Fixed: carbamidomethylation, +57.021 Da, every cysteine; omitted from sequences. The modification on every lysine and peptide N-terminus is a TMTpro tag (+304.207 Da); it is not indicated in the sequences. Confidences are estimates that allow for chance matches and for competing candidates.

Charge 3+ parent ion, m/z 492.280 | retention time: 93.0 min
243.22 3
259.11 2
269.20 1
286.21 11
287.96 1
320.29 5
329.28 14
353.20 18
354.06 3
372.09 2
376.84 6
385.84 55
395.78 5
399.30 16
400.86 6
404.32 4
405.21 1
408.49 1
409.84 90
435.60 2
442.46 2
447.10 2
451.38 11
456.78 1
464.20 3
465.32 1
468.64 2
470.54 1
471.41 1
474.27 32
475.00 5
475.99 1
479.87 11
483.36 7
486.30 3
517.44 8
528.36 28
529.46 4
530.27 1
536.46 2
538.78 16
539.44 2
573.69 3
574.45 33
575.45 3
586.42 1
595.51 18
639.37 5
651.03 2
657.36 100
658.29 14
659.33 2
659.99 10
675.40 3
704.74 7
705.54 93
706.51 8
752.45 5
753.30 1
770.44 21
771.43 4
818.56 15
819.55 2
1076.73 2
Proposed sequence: VLGMIEEIE(-h2o)R, 85% or anything else, 15%
PTMs: dehydration on E9
Theoretical neutral mass: 1473.8186 Da
Explained intensity: 89%
Bond coverage: 8 of 9
Precursor neutral mass: 1473.818 Da
Order not shown by the fragments: E9-R10
Marked peaks: y2 286.21; y5-H2O++ 320.29; y5++ 329.28; b4++ 353.20; y6-H2O++ 376.84; y6++ 385.84; y3 399.30; b5-H2O++ 400.86; b1 404.32; b1 isotope 405.21; b5++ 409.84; y7++ 451.38; b6++ 474.27; y8++ 479.87; parent-H2O+++ 486.30; b2 517.44; y4 528.36; y4 isotope 529.46; y9++ 536.46; b7++ 538.78; b3 574.45; b3 isotope 575.45; b8++ 595.51; y5-H2O 639.37; y5 657.36; y5 isotope 658.29; b4 705.54; b4 isotope 706.51; y6-H2O 752.45; y6-H2O isotope 753.30; y6 770.44; y6 isotope 771.43; b5 818.56; b5 isotope 819.55; b7 1076.73

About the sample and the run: Organism: Streptomyces venezuelae. The study asks how the response regulator MtrA controls development in Streptomyces venezuelae, whose deletion mutant is bald on R2YE but sporulates on MYM agar. Wild-type and mtrA deletion strains were grown on MYM or R2YE (without glucose) agar and compared by TMT-multiplexed proteomics. For digestion, trypsin was used. MS/MS on Orbitrap Eclipse, fragmentation by CID. Fragment tolerance: 0.5 m/z.